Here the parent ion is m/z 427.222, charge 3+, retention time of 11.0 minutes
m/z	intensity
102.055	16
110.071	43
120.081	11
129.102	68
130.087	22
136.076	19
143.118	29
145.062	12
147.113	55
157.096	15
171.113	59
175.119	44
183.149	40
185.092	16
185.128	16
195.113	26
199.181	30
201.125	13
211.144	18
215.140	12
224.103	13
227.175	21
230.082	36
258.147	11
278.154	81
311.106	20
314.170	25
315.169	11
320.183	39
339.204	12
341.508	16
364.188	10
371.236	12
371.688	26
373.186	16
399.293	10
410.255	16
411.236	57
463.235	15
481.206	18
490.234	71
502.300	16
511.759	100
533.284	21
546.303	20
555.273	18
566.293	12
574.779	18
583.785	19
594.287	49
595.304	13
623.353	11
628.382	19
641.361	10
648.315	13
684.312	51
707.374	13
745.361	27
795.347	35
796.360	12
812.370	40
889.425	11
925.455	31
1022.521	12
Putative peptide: LGSPLQGHPDMK
Est. probability: 99%
Modifications: none; Matched intensity: 56%; Bond coverage: 9 of 11; Order not fixed by the main ion series: G7-H8, P9-D10
Identified fragments:
mz,ion
110.071,immonium H
129.102,y(1)-H2O
130.087,y(1)-NH3
143.118,a(2)
145.062,internal GS
147.113,y(1)
157.096,internal SP-CO
171.113,b(2)
183.149,internal PL-CO
185.092,internal SP
211.144,internal PL
258.147,b(3)
278.154,y(2)
339.204,internal PLQ
341.508,y(9)+++
463.235,y(8)++
490.234,y(4)
511.759,y(9)++
533.284,internal PLQGH
555.273,y(10)++
574.779,y(11)-H2O++
583.785,y(11)++
684.312,y(6)
795.347,y(7)-NH3
812.370,y(7)
925.455,y(8)
1022.521,y(9)

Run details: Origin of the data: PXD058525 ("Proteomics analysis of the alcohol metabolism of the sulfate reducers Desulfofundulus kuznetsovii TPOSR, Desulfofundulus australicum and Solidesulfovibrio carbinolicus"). Sample details: organism: Desulfofundulus kuznetsovii; strain: TPOSR; material: cells; genotype: wild type; treatment: electron donor: butanol; dose: 5 mM; medium: sulfate basal medium with cobalt and vitamin B12; time: mid-exponential phase; setting: 55 °C. Digestion: trypsin. The instrument was Orbitrap Exploris 480, and the fragmentation method was HCD.